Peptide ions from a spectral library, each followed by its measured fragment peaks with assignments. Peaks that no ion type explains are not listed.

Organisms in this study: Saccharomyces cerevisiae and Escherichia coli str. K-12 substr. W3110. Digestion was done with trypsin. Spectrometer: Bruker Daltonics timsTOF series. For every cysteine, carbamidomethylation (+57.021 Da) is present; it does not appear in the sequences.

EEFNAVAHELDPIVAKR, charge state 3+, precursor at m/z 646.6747
342.237	22	y6 2+
374.250	12	y3
473.316	30	y4
495.221	10	int. HELD
573.224	20	b5-H2O
586.401	13	y5
624.850	13	y11 2+
666.438	8	y6-NH3
683.458	100	y6
709.909	20	y13 2+
798.483	48	y7
895.985	8	y16-H2O 2+
904.974	13	y16 2+
911.560	9	y8
1009.433	13	b9-H2O
1177.662	54	y10
1679.922	37	y15
Conf.: very high

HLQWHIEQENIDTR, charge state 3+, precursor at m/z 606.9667
223.153	15	a2
251.152	22	b2
258.105	8	int. EQ
276.164	58	y2
379.207	13	b3
391.193	18	y3
537.288	22	a4
565.285	27	b4
618.317	10	y5
684.345	15	b5-H2O
702.347	63	b5
705.857	9	b11-H2O 2+
729.344	9	y6-H2O
747.365	25	y6
772.360	9	b12 2+
858.402	8	y7-NH3
875.423	47	y7
944.483	42	b7
1004.457	40	y8
1117.556	26	y9
1254.608	9	y10
1315.612	32	b10
1428.687	10	b11
1681.819	26	y13
1818.884	100	parent
Conf.: very high

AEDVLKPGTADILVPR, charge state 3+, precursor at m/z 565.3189
272.168	26	y2
371.238	23	y3
484.328	46	y4
511.296	30	y10-NH3 2+
528.268	27	b5
597.411	38	y5
640.384	31	y12 2+
712.432	15	y6
747.429	15	y14 2+
783.471	100	y7
1038.594	79	y10
1166.686	76	y11
Conf.: very high

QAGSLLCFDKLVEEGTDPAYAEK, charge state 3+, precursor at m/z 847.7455
327.127	16	b4-NH3
347.193	18	y3
440.219	34	b5-NH3
457.241	16	b5
553.299	22	b6-NH3
570.332	23	b6
608.813	17	b11-NH3 2+
609.312	19	b11-NH3 2+ iso1
645.792	12	y12-H2O 2+
678.343	61	y6
730.360	22	b7
793.374	46	y7
841.736	100	parent-H2O 3+
874.928	19	b16 2+
897.922	15	y16-NH3 2+
906.444	28	y16 2+
951.440	66	y9
1034.473	13	y18-NH3 2+
1080.485	33	y10
1103.523	40	b10-NH3
1209.524	73	y11
1216.609	17	b11-NH3
1233.629	17	b11
1308.592	12	y12
1573.763	21	b14-NH3
1811.846	37	y16
1863.891	39	b17
1971.897	91	y17
2084.980	88	y18
2198.073	23	y19
2285.109	22	y20
2342.105	65	y21
2396.142	12	y22-NH3
2413.161	25	y22
Conf.: very high